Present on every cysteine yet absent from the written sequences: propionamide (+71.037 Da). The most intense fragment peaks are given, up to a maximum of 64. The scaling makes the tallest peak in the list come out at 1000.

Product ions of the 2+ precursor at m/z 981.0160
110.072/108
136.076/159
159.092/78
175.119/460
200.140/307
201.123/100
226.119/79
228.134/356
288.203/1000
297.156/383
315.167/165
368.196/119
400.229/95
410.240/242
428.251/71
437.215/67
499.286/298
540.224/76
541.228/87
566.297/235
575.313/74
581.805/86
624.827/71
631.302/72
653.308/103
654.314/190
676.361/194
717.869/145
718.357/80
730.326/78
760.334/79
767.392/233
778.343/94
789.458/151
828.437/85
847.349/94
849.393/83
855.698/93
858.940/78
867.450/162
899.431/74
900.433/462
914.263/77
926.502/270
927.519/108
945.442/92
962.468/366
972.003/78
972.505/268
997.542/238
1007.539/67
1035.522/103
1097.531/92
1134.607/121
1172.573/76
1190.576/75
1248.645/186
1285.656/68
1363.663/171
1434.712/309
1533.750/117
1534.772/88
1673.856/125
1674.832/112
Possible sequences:
* NISLVADNHAHLTATDIR, very strong, 99%
PTMs: none | Molecular formula: C83H137N27O28 | Calculated monoisotopic mass: 1960.0126 Da | Error: +2.5 ppm | Matched intensity: 56% | Cleavages seen: 14 of 17 | Neutral mass: 1960.017 Da | Residues whose order the peaks leave open: N1-I2, A14-D16
Explained peaks: 110.072 (imm(H)), 175.119 (y1), 200.140 (a2), 201.123 (IS internal), 228.134 (b2), 288.203 (y2), 297.156 (b3-H2O), 315.167 (b3), 410.240 (b4-H2O), 428.251 (b4), 575.313 (y5), 624.827 (y11++), 676.361 (y6), 767.392 (y14++), 858.940 (y16-NH3++), 867.450 (y16++), 926.502 (y8), 972.003 (prec-H2O++), 972.505 (prec-NH3++), 997.542 (y9), 1035.522 (b10), 1134.607 (y10), 1172.573 (b11), 1248.645 (y11), 1285.656 (b12), 1363.663 (y12), 1434.712 (y13)

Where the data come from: The peptides result from digestion with trypsin. Note that the instrument was Q Exactive.